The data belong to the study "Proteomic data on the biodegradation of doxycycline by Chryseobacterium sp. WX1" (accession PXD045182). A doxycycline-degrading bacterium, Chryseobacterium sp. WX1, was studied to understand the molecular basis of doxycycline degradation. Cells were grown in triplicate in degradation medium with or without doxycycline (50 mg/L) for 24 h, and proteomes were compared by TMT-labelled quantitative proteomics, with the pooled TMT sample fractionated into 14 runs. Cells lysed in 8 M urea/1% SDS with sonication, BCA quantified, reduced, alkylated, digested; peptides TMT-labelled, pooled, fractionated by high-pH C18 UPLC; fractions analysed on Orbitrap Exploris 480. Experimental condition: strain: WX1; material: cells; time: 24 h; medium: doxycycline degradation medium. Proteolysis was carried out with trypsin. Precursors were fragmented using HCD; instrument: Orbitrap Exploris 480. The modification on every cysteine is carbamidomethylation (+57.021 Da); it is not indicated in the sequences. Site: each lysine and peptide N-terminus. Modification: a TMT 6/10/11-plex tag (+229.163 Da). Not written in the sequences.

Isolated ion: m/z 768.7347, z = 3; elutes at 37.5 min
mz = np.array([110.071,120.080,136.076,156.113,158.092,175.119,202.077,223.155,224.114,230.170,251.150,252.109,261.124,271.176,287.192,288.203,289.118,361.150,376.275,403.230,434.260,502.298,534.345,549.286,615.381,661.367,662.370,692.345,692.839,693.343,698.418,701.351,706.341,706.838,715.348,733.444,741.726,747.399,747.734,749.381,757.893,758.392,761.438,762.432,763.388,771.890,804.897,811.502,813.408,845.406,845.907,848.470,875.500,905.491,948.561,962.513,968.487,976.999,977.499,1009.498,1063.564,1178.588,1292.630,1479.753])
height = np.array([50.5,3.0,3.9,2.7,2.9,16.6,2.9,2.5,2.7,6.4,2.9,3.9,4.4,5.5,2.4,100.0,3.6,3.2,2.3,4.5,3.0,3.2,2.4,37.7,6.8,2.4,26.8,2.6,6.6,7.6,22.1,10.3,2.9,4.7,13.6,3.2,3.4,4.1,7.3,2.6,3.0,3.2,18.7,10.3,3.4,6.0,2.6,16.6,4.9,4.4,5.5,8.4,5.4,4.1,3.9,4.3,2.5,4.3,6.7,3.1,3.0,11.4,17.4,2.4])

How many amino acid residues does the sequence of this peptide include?
A total of 19 residues.

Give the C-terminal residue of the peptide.
The residue is arginine (R).

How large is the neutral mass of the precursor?
Take the m/z, subtract 1.00728, multiply what remains by 3, and you get 2303.182 Da.

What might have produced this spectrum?
* GFDIVSGGTDNHLM(+15.99)LVDLR	99%

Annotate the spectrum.
immonium H: 110.071
immonium F: 120.080
y1-17: 158.092
y1: 175.119
internal-HL-28: 223.155
internal-NH-28: 224.114
tag ion: 230.170
internal-HL: 251.150
internal-NH: 252.109
y2-17: 271.176
b1: 287.192
y2: 288.203
y3: 403.230
b2: 434.260
y4: 502.298
b3: 549.286
y5: 615.381
b4: 662.370
y6-64: 698.418
b12-18(2+): 706.341
b12-17(2+): 706.838
b12(2+): 715.348
a5: 733.444
precursor-64(3+): 747.399
precursor-64(3+) isotope: 747.734
b5: 761.438
b13(2+): 771.890
y7-64: 811.502
y15-17(2+): 813.408
b14(2+): 845.406
b14(2+) isotope: 845.907
b6: 848.470
y7: 875.500
b7: 905.491
y8-64: 948.561
b8: 962.513
y18-64(2+): 977.499
y18(2+): 1009.498
b9: 1063.564
b10: 1178.588
b11: 1292.630
y14-64: 1479.753

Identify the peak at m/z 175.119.
The peak at m/z 175.119 comes from y1, that is, the last residue (R), charge 1+.

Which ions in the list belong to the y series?
y1, y2, y3, y4, y5, y7 and y18.

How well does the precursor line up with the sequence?
Error +1.7 ppm vs. calculated m/z 768.7334.

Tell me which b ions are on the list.
b1, b2, b3, b4, b5, b6, b7, b8, b9, b10, b11, b12, b13 and b14.